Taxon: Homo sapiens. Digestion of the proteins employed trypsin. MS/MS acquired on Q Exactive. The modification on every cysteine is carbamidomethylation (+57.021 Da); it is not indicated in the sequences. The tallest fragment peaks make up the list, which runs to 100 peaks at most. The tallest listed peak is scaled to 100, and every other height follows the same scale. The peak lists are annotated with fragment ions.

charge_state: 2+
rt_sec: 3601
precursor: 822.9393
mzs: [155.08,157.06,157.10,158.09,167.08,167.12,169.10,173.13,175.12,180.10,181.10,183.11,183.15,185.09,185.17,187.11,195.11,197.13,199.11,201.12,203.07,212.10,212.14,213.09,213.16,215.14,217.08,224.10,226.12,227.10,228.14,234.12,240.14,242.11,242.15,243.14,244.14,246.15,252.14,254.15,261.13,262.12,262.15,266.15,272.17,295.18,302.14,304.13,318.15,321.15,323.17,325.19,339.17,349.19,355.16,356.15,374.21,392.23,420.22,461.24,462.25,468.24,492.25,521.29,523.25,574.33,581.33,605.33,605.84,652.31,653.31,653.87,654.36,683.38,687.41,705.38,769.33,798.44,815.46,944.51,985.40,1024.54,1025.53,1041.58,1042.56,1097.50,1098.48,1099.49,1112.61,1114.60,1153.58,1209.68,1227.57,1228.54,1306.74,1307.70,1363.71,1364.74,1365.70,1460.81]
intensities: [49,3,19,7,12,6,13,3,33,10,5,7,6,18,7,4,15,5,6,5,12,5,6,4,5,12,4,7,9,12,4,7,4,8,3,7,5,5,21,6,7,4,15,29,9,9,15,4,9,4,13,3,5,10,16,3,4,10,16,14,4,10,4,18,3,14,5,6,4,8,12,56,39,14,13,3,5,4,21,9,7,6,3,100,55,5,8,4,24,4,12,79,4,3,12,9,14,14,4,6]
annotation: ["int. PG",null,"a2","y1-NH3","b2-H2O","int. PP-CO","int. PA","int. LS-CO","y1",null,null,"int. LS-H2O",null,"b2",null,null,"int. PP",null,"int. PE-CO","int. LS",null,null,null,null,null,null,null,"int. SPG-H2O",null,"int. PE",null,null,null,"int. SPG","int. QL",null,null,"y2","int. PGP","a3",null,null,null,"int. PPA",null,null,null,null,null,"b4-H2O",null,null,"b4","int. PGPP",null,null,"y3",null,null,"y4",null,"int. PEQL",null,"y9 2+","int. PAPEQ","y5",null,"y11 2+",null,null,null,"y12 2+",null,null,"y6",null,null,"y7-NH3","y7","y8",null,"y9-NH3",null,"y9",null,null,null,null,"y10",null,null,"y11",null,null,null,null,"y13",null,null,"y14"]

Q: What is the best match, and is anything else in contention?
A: PSPGPPAPEQLLSQAR, probability 0.99

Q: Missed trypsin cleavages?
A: It has none.

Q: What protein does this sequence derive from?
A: Nitric oxide synthase 3 (NOS3, P29474), residues 113 to 128.

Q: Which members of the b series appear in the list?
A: b2 and b4.

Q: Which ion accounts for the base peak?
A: The peak at m/z 1041.58 is assigned to y9, which represents the last 9 residues (PEQLLSQAR), charge 1+.